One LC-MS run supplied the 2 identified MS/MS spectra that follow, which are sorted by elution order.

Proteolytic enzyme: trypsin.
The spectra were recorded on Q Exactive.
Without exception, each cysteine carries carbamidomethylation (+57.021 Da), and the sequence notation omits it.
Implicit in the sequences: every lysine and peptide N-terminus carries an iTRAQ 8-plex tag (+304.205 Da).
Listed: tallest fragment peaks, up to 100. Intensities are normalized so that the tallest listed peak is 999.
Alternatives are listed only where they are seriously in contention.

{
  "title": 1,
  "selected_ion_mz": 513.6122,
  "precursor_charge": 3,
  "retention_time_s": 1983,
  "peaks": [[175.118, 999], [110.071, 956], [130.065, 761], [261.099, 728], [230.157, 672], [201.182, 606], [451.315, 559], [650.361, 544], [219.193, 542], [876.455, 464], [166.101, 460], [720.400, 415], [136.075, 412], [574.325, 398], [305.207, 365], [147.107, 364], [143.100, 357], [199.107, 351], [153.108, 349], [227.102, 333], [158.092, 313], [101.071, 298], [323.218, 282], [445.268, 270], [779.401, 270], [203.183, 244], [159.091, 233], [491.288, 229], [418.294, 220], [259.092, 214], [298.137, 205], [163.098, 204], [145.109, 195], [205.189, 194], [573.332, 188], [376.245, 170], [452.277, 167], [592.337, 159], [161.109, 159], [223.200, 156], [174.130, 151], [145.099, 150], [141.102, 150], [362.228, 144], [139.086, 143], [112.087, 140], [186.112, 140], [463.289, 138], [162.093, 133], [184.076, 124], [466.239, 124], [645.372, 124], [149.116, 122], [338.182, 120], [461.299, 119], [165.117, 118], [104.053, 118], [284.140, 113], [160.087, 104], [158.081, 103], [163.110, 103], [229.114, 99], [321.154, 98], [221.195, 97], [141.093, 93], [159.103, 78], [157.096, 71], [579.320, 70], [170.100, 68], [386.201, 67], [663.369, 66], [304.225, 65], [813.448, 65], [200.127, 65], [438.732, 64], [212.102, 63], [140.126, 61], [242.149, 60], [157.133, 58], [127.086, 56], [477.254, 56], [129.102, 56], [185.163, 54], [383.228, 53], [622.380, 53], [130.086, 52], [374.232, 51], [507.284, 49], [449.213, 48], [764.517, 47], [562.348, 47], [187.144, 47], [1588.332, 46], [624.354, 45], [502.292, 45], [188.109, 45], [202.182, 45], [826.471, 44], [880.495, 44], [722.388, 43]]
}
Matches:
1. WTAPEAIQYR (99%)
Mods: only the fixed ones; Precursor error: -3.1 ppm; Explained intensity: 26%
Assigned peaks:
- y1, 175.118
- y5, 650.361
- y7, 876.455
- imm(Y), 136.075
- b2-H2O, 574.325
- y1-NH3, 158.092
- imm(Q), 101.071
- y6, 779.401
- imm(W), 159.091
- b1, 491.288
- internal-APE, 298.137
- b2, 592.337
- imm(R-NH3), 112.087
- y3, 466.239
- y2, 338.182
- y2-NH3, 321.154
- y4, 579.320
- b3, 663.369
- y7^2+, 438.732
- y3-NH3, 449.213

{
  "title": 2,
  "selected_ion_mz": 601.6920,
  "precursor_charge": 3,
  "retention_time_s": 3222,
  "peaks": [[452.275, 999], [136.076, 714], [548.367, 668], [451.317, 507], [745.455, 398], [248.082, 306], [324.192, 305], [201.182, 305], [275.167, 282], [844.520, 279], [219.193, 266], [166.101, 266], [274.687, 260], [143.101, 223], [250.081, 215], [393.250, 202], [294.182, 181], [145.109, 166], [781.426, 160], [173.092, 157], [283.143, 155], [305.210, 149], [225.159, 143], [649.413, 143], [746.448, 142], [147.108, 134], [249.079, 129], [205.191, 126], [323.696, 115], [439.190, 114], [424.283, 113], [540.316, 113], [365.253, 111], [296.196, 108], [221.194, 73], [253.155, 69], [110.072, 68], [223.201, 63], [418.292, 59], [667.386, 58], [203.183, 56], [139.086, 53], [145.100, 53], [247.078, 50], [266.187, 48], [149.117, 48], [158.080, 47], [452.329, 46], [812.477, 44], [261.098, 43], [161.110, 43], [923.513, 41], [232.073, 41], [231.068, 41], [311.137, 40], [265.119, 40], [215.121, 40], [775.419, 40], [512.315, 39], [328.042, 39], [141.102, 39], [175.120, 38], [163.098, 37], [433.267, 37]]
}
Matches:
1. FPPVVFYTPK (95%)
Mods: only the fixed ones; Precursor error: -2.8 ppm; Explained intensity: 51%
Assigned peaks:
- b1, 452.275
- imm(Y), 136.076
- y2, 548.367
- y1, 451.317
- b4, 745.455
- b5, 844.520
- y2^2+, 274.687
- internal-PPVV, 393.250
- internal-PPV, 294.182
- internal-FY-CO, 283.143
- cleaved tag, 305.210
- y3, 649.413
- a1, 424.283
- internal-PPVVF, 540.316
- internal-PVV, 296.196
- y9-H2O^2+, 667.386
- y4, 812.477
- internal-FY, 311.137
- internal-YT, 265.119